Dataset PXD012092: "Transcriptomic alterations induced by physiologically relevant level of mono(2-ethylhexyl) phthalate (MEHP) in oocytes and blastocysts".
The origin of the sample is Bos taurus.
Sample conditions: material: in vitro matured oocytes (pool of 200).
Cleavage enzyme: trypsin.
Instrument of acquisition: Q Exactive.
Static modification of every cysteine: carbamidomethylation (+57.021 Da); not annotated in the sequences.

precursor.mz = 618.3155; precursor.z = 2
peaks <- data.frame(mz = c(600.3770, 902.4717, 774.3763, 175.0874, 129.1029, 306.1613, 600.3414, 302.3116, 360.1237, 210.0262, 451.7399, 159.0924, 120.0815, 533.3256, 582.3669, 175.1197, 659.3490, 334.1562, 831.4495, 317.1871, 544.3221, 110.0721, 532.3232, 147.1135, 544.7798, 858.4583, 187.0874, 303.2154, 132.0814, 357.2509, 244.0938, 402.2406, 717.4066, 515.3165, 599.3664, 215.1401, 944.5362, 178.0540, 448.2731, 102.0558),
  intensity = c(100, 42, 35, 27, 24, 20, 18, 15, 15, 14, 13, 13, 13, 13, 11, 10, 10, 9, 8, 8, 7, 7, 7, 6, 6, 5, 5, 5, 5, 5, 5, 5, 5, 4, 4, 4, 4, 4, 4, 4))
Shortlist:
1. FWKDDLQQR	0.99
Chemical formula: C56H82N16O16
Monoisotopic mass: 1234.6095 Da
Precursor error: +5.6 ppm
Intensity explained: 34%
Bonds covered: 6 of 8
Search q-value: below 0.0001
Protein match: Complement component 5 (C5, A0A0F6QMJ3)
Residues: 1227-1235
Taxon: Bos taurus
Observed mass: 1234.616 Da
Residues the ladder does not order: L6-Q8
Fragment ions: 175.1197 y1+, 544.3221 y4+, 659.3490 y5+, 774.3763 y6+, 902.4717 y7+, 451.7399 y7++, 544.7798 y8++, 334.1562 b2+, 306.1613 a2+, 120.0815 immonium F, 159.0924 immonium W